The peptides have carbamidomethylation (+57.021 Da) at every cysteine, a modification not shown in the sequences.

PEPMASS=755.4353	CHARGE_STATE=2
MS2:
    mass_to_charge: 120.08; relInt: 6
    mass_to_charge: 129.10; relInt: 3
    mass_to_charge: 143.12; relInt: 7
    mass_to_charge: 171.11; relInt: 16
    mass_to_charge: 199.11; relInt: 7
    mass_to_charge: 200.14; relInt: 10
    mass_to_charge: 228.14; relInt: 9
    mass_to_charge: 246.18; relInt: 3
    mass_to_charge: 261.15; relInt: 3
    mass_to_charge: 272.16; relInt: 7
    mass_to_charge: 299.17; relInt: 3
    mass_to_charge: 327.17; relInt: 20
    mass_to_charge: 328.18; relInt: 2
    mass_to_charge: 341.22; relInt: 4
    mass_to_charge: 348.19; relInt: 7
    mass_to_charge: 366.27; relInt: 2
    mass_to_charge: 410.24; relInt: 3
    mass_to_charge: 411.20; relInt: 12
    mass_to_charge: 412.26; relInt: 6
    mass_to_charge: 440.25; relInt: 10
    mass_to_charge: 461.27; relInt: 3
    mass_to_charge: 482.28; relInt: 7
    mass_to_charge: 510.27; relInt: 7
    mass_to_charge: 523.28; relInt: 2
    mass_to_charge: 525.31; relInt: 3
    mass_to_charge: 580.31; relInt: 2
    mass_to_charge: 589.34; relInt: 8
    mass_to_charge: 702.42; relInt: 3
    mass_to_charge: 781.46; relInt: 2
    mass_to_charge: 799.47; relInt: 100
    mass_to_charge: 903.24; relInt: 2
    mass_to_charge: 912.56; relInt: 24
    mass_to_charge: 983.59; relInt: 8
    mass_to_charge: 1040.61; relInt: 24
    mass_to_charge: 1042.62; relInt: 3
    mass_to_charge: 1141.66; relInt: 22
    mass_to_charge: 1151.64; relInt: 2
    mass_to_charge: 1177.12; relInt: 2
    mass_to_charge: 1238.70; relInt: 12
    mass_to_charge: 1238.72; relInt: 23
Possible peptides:
#1 GLTPTGALPLGALSGGK, confident
Precursor error: -0.1 ppm; Matched intensity: 75%; Bond coverage: 12 of 16; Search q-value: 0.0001; Residues whose order the peaks leave open: G1-L2, G11-A12, G15-K17
Peaks accounted for: y9 799.47 | y12 1040.61 | y10 912.56 | y14 1238.72 | y13 1141.66 | PTGA internal 327.17 | b2 171.11 | PTGAL internal 440.25 | y11 983.59 | y7 589.34 | b3 272.16 | y4 348.19 | a2 143.12 | TP internal 199.11 | y1-H2O 129.10 | y8 702.42 | y5 461.27 | y3 261.15 | b7-H2O 580.31 | y9-H2O 781.46

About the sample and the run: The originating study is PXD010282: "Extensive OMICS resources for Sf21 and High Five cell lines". The study's record names Spodoptera frugiperda and Trichoplusia ni. Digested with trypsin. Fragment m/z values are singly charged equivalents where a charge could be assigned, and as recorded otherwise.